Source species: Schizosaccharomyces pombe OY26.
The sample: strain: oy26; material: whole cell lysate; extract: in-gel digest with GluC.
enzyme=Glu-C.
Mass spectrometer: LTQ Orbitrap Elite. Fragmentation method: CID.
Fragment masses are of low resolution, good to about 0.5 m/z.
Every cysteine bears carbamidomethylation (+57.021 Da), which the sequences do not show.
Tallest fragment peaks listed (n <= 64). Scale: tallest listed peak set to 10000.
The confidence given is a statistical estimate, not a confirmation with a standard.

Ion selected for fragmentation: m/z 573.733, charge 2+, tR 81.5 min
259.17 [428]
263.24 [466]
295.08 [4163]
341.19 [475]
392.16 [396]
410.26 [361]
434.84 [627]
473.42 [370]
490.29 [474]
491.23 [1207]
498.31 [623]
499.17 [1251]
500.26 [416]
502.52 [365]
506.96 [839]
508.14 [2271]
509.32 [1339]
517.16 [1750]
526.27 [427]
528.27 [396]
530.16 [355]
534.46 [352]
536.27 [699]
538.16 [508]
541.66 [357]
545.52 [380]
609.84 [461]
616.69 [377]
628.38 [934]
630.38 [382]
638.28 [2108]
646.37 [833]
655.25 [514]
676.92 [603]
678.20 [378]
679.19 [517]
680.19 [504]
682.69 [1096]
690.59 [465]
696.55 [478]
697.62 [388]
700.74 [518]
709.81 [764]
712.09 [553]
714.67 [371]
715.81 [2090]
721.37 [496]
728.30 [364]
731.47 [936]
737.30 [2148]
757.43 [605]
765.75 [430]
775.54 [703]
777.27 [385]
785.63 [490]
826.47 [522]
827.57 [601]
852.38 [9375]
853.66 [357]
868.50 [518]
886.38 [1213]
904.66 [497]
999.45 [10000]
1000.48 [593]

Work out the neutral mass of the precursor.
By the relation M = (m/z − 1.00728) × 2, M is 1145.451 Da.

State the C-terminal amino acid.
Glutamate, E.

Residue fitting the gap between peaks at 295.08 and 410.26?
They sit 115.18 apart, and that matches aspartate (D) (residue mass 115.03).

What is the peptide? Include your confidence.
[Acetyl]-AEEEHVDFE [99%]

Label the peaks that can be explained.
295.08 y2, 410.26 y3, 646.37 y5, 517.16 y8++, 638.28 b5, 737.30 b6, 852.38 b7, 999.45 b8, 392.16 y3-H2O, 491.23 y4-H2O, 628.38 y5-H2O, 757.43 y6-H2O, 886.38 y7-H2O, 1000.48 b8 13C

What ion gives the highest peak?
Peak at m/z 999.45, assigned b8: the first 8 residues (AEEEHVDF), charge 1+.